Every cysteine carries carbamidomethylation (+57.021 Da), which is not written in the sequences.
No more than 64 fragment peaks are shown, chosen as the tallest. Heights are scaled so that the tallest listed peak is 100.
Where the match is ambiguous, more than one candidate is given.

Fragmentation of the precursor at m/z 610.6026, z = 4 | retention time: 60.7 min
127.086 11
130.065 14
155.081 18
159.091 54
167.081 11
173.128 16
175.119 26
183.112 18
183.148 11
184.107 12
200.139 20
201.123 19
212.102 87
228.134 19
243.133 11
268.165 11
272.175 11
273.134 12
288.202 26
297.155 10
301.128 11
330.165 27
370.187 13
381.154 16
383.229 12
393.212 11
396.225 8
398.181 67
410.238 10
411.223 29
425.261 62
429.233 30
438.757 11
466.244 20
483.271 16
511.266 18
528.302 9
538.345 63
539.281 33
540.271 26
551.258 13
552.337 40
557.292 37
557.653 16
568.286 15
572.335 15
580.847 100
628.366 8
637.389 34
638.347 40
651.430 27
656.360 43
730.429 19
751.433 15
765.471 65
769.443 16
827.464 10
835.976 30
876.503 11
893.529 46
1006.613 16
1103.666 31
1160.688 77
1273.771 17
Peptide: QVSLEVIPNWLGPLQNLLHIR (prob. 99%)
PTMs: none | Molecular formula: C113H183N31O29 | Theoretical neutral mass: 2438.3798 Da | Error: +0.6 ppm | Share of listed intensity explained: 89% | Protein match: Glycosylated lysosomal membrane protein (GLMP, Q8WWB7) | Protein positions: 40-60 | Measured neutral mass: 2438.381 Da
Peak labels:
m/z 175.119: y1
m/z 288.202: y2
m/z 425.261: y3
m/z 538.345: y4
m/z 651.430: y5
m/z 765.471: y6
m/z 893.529: y7
m/z 1006.613: y8
m/z 1103.666: y9
m/z 552.337: y9^2+
m/z 1160.688: y10
m/z 580.847: y10^2+
m/z 1273.771: y11
m/z 637.389: y11^2+
m/z 730.429: y12^2+
m/z 835.976: y14^2+
m/z 557.653: y14^3+
m/z 628.366: y16^3+
m/z 228.134: b2
m/z 557.292: b5
m/z 656.360: b6
m/z 769.443: b7
m/z 876.503: y7-17
m/z 438.757: y7-17^2+
m/z 572.335: y10-17^2+
m/z 827.464: y14-17^2+
m/z 297.155: b3-18
m/z 410.238: b4-18
m/z 411.223: b4-17
m/z 539.281: b5-18
m/z 638.347: b6-18
m/z 751.433: b7-18
m/z 200.139: a2
m/z 127.086: int. GP-28
m/z 155.081: int. GP
m/z 173.128: int. SL-28
m/z 183.112: int. SL-18
m/z 184.107: int. PN-28
m/z 201.123: int. SL
m/z 212.102: int. PN
m/z 243.133: int. LE
m/z 268.165: int. LGP
m/z 273.134: int. NW-28
m/z 301.128: int. NW
m/z 330.165: int. SLE
m/z 396.225: int. GPLQ
m/z 398.181: int. PNW
m/z 429.233: int. VSLE
m/z 511.266: int. IPNW
m/z 568.286: int. PNWLG
m/z 159.091: Imm-W

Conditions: The origin of the sample is Homo sapiens. Digested with trypsin. Acquired with HCD fragmentation.